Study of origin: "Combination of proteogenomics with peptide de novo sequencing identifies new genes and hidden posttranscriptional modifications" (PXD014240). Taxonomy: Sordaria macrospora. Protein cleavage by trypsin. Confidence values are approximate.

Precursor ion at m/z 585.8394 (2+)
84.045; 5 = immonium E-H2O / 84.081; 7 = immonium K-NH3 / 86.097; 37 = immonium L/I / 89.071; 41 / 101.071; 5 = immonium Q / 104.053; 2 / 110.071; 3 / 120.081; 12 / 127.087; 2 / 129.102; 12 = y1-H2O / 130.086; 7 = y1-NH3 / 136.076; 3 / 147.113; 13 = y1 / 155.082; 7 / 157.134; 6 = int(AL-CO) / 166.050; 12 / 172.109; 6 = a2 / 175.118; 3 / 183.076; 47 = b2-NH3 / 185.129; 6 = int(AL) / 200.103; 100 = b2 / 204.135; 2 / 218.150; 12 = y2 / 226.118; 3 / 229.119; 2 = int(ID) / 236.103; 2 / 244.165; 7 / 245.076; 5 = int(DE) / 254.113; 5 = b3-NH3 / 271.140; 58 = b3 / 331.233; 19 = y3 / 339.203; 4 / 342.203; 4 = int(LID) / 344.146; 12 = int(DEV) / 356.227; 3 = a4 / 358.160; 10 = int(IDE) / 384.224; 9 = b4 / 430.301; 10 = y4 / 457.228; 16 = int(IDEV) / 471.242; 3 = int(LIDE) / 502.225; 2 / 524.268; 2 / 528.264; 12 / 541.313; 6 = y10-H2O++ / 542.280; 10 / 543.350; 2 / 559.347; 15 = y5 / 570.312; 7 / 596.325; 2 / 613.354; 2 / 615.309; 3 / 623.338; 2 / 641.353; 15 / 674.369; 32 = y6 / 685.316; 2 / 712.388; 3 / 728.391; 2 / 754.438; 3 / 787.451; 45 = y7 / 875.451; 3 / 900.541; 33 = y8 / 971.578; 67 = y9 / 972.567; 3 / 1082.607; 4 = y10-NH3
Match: AQALIDEVLAK [99%]
Modified residues: none
Formula: C52H91N13O17
Calculated mass: 1169.6656 Da
Error: -1.1 ppm
Intensity explained: 77%
Backbone bonds with an ion: 9 of 10
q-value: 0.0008
Measured neutral mass: 1169.664 Da
Termini: one end was not made by the enzyme
Residues the ladder does not order: A1-Q2